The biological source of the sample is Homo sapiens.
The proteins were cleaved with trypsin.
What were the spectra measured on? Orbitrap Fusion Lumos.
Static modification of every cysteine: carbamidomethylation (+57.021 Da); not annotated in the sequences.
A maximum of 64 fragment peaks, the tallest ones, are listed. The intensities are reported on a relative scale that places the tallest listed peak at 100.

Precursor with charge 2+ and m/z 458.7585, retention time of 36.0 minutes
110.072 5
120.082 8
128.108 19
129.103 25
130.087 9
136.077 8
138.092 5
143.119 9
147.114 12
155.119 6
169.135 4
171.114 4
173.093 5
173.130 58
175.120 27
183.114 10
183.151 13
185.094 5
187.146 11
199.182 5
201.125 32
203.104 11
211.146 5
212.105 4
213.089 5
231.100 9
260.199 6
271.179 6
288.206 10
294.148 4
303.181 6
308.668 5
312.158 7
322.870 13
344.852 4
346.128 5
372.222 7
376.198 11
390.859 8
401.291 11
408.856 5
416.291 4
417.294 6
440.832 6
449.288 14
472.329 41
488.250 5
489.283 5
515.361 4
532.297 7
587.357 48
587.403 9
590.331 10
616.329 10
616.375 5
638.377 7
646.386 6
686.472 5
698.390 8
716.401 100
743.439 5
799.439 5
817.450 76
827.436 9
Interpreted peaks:
716.401 y6
817.450 y7
173.130 a2
587.357 y5
472.329 y4
201.125 b2
175.120 y1
203.104 int TE-28
401.291 y3
183.114 b2-18
288.206 y2
231.100 int TE
698.390 y6-18
312.158 b3-18
271.179 y2-17
213.089 int TE-18
799.439 y7-18
346.128 int TED
Rank 1: VTEDALIR 99%
Mass error: -0.1 ppm
Intensity explained: 57%
Neutral mass: 915.502 Da